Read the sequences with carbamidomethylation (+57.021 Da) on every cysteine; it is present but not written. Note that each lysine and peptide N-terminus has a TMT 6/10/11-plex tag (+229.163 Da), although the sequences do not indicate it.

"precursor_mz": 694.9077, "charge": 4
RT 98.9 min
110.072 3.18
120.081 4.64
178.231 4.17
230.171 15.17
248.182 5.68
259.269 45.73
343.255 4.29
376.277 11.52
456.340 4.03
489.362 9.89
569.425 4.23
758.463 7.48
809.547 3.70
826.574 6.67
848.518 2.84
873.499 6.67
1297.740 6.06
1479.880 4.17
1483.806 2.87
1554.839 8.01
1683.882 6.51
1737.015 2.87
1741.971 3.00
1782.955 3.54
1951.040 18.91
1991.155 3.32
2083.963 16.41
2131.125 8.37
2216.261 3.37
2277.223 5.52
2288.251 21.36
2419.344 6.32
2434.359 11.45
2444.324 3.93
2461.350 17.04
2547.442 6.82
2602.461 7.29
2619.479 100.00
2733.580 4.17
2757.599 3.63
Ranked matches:
1. IILTRPAVEAGESLGFLPGDLK + a sodium ion in place of a proton (+21.982 Da) (site open) - 90%
Protein: PhoH-like protein (phoH, P46343)
Location: 163-184
Annotation:
| m/z | ion |
|---|---|
| 120.081 | imm(F) |
| 230.171 | whole tag |
| 343.255 | b1+ |
| 376.277 | y1+ |
| 456.340 | b2+ |
| 489.362 | y2+ |
| 569.425 | b3+ |
| 809.547 | b5-NH3+ |
| 826.574 | b5+ |
| 1297.740 | y10+ |
| 1479.880 | b12+ |
| 1483.806 | y12+ |
| 1554.839 | y13+ |
| 1683.882 | y14+ |
| 1737.015 | b15+ |
| 1782.955 | y15+ |
| 1951.040 | y17+ |
| 2288.251 | b20+ |
| 2434.359 | y21+ |

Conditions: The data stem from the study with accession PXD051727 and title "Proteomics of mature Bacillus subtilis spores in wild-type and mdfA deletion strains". Species sampled: Bacillus subtilis PY79. Sample details: strain: PY79; material: mature spores; extract: high pH reversed-phase peptide fraction; fraction: 6. The peptides result from digestion with trypsin. The instrument was Orbitrap Fusion.